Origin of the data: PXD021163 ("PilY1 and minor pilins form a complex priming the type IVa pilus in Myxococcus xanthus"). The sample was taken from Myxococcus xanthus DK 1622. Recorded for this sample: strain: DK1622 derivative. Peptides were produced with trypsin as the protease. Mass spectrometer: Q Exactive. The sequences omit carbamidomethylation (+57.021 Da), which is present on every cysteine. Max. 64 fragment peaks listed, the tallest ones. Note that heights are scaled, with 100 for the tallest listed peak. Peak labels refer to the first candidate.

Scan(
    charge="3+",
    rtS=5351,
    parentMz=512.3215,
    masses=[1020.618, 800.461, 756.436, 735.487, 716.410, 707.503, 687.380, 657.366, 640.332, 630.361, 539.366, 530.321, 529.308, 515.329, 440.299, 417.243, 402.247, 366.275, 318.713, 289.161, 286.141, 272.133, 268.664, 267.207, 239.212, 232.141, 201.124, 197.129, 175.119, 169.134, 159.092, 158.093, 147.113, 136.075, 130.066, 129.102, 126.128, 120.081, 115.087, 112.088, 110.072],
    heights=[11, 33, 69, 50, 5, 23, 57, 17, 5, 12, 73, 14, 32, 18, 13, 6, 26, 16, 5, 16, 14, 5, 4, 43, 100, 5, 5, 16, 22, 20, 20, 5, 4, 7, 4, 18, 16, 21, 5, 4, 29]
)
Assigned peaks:
175.119  y(1) +R
232.141  y(2) +G
289.161  y(3) +G
402.247  y(4) +I
515.329  y(5) +I
630.361  y(6) +D
687.380  y(7) +G
800.461  y(8) +L
440.299  b(4)
539.366  b(5) +V
318.713  b(6)²⁺ +P
735.487  b(7) +V
1020.618  b(10) +LGD
158.093  y(1)-NH3
272.133  y(3)-NH3
169.134  int. VP-CO
197.129  int. VP
286.141  int. LGD
112.088  Imm-R-NH3
Call: RIAVVPVLGDIIGGR (99%)
Modifications: none
Chemical formula: C69H123N21O18
Calculated mass: 1533.9355 Da
Precursor mass error: +4.7 ppm
Matched intensity: 47%
Backbone bonds with an ion: 11 of 14
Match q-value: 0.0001
Protein's organism: Myxococcus xanthus